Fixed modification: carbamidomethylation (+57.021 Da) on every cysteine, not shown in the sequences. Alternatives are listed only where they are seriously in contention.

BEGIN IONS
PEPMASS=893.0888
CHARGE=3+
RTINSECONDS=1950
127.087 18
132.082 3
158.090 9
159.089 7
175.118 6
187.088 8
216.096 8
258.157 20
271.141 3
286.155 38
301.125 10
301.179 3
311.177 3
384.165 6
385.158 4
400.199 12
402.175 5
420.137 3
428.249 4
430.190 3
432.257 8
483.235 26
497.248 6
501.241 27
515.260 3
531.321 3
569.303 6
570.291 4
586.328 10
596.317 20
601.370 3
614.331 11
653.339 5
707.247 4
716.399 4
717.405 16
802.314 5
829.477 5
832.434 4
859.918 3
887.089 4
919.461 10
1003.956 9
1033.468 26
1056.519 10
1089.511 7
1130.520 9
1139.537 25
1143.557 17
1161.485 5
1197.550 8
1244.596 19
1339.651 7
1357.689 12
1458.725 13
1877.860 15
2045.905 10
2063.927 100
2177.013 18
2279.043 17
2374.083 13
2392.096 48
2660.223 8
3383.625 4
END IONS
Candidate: VWNTIGECMQTLTSHSDWVSAVR [near certain, 99%]
Elemental formula: C115H177N33O37S2 | Intensity explained: 74% | Measured neutral mass: 2676.245 Da | Stretches of unproven order: V1-W2, C8-Q10, S20-V22
Peak assignments:
158.09: y1-NH3
175.12: y1
216.10: int NT
258.16: a2
286.16: b2
384.17: int WNT-H2O
400.20: b3
402.18: int WNT
420.14: int CMQ
432.26: y4
483.24: b4-H2O
501.24: b4
515.26: int WNTI
531.32: y5
596.32: b5-H2O
614.33: b5
653.34: b6-H2O
717.41: y6
832.43: y7
887.09: parent-H2O³⁺
919.46: y8
1003.96: y17²⁺
1056.52: y9
1130.52: y20-H2O²⁺
1139.54: y20²⁺
1143.56: y10
1244.60: y11
1357.69: y12
1458.73: y13
1877.86: y16
2045.91: y18-H2O
2063.93: y18
2177.01: y19
2374.08: y21-H2O
2392.10: y21

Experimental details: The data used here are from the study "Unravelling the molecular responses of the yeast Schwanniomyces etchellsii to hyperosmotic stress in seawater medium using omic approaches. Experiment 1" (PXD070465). Sample conditions: organism: Schwanniomyces etchellsii; strain: CECT 11406; material: yeast cells. The protease used was trypsin. The measurements were made on TripleTOF 6600+.